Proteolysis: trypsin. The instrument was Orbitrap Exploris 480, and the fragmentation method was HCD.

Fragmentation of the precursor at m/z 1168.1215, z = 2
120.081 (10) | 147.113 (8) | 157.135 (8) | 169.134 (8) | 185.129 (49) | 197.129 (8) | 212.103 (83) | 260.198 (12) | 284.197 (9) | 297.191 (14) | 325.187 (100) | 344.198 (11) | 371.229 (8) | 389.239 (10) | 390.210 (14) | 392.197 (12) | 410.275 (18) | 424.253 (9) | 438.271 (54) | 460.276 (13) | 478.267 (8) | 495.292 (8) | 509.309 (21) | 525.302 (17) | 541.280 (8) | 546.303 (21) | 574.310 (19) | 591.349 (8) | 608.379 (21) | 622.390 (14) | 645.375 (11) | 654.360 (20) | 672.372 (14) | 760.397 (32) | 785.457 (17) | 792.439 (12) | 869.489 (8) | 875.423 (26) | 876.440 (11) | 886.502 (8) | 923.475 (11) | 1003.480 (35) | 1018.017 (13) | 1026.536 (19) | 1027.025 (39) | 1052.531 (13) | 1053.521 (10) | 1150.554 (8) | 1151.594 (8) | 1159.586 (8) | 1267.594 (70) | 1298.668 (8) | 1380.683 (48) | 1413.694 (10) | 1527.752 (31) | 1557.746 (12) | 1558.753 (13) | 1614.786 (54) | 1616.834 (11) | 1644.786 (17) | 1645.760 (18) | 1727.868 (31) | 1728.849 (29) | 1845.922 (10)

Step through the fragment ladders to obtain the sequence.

Precursor at m/z 1168.1215 and 2+, hence neutral mass 2334.228 Da.

For the y series, read from the C-terminus and start from water plus a proton (19.018):
y1 147.113: +128.095 = K
y2 260.198: +113.085 = L/I
y3 389.239: +129.041 = E
y4 460.276: +71.037 = A
y6 760.397: +300.121 = a gap consistent with H + Y, or N + W
y7 875.423: +115.026 = D
y8 1003.480: +128.057 = Q
y10 1267.594: +264.114 = a gap consistent with T + Y
y11 1380.683: +113.089 = L/I
y12 1527.752: +147.069 = F
y13 1614.786: +87.034 = S
y14 1727.868: +113.082 = L/I
End of the y ladder to MH+: 607.37 = an open gap

b series, reading in from the N-terminus, initial value a proton (1.007):
b2 185.129: +184.122 = a gap consistent with A + L/I
b3 284.197: +99.068 = V
b5 495.292: +211.095 = a gap consistent with N + P
b6 608.379: +113.087 = L/I

Result: <184.122>V<211.095>LLSFL<264.114>QD<300.121>AELK, incomplete where a mass is shown. L is written for L/I.

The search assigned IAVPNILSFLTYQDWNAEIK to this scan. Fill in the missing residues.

The gap of 184.122 is IA, calculated 184.121.
The gap of 211.095 is PN, calculated 211.096.
The gap of 264.114 is TY, calculated 264.111.
The gap of 300.121 is WN, calculated 300.122.
Peptide mass: 2334.226 Da (calculated).

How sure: 99%
Ions assigned:
147.11,y1+
260.20,y2+
389.24,y3+
460.28,y4+
760.40,y6+
875.42,y7+
1003.48,y8+
1267.59,y10+
1380.68,y11+
1527.75,y12+
1614.79,y13+
1727.87,y14+
1026.54,y17++
185.13,b2+
284.20,b3+
495.29,b5+
608.38,b6+
371.23,y3-H2O+
1018.02,y17-NH3++
478.27,b5-NH3+
591.35,b6-NH3+
157.14,a2+
169.13,VP-CO internal
197.13,VP internal
212.10,PN internal
325.19,PNI internal
424.25,VPNI internal
438.27,PNIL internal
525.30,PNILS internal
672.37,PNILSF internal
120.08,imm(F)